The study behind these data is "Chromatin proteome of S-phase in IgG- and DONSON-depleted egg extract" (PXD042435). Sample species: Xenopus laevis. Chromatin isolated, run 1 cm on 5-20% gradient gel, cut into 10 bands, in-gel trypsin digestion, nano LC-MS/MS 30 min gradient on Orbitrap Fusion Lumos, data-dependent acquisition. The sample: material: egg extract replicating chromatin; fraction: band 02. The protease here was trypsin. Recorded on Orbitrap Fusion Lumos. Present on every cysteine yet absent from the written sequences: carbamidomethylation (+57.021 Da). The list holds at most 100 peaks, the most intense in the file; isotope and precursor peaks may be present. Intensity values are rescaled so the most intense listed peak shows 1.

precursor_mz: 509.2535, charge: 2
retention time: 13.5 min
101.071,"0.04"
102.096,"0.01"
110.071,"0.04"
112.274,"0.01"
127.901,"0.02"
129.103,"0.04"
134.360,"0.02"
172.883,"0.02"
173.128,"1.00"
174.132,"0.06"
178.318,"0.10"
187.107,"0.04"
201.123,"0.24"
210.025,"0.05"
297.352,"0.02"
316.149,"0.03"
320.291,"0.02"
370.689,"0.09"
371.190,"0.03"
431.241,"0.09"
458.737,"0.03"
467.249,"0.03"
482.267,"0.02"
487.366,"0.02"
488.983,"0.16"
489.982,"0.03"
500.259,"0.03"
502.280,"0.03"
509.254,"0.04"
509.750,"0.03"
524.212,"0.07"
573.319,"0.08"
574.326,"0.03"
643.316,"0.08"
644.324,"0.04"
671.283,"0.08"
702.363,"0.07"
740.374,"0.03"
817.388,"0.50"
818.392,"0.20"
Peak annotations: immonium H 110.071; y1-H2O 129.103; a2 173.128; a2 iso1 174.132; b2 201.123; b3 316.149; y3 431.241; y8 2+ 458.737; parent-H2O 2+ 500.259; y4 502.280; parent 2+ 509.254; y5 573.319; y5 iso1 574.326; y6 702.363; y7 817.388; y7 iso1 818.392
ID: TVDEAAHFK
Estimated confidence: 99%
Modifications: none | Molecular formula: C45H68N12O15 | Precursor mass error: -0.3 ppm | Backbone bonds with an ion: 6 of 8 | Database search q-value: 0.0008 | Organism: Xenopus laevis